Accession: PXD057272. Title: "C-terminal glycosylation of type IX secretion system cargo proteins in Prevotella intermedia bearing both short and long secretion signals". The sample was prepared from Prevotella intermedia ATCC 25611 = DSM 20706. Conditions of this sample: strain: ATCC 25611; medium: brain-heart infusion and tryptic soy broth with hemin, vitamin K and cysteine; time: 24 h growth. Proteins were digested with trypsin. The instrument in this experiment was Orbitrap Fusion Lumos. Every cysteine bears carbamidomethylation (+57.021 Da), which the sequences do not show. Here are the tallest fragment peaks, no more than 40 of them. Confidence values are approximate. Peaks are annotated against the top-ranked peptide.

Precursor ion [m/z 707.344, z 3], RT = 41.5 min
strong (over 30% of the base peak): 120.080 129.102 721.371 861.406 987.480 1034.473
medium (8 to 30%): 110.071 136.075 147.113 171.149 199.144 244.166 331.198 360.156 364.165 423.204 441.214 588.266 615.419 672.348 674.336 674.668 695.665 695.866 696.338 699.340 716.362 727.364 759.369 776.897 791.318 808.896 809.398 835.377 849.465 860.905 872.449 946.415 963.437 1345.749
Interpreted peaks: [(147.113, "y(1)"), (244.166, "y(2)"), (331.198, "y(3)"), (672.348, "y(6)"), (835.377, "y(7)"), (963.437, "y(8)"), (1034.473, "y(9)"), (860.905, "y(15)²⁺"), (759.369, "b(7)"), (872.449, "b(8)"), (987.480, "b(9)"), (129.102, "y(1)-H2O"), (946.415, "y(8)-NH3"), (360.156, "internal PFD"), (588.266, "internal PFDLD"), (110.071, "Imm-H"), (120.080, "Imm-F"), (861.406, "y(15)²⁺ iso1")]
Proposed peptide: DGVKPFDLDVAQM[Dioxidation]FGHSPK (90%)
Modifications: dioxidation on M13
Formula: C94H142N24O30S
Calculated monoisotopic mass: 2119.0044 Da
Share of listed intensity explained: 56%
Backbone bonds with an ion: 11 of 18
Protein's organism: Prevotella intermedia
Observed mass: 2119.010 Da
Stretches of unproven order: D1-K4, P5-D7, F14-H16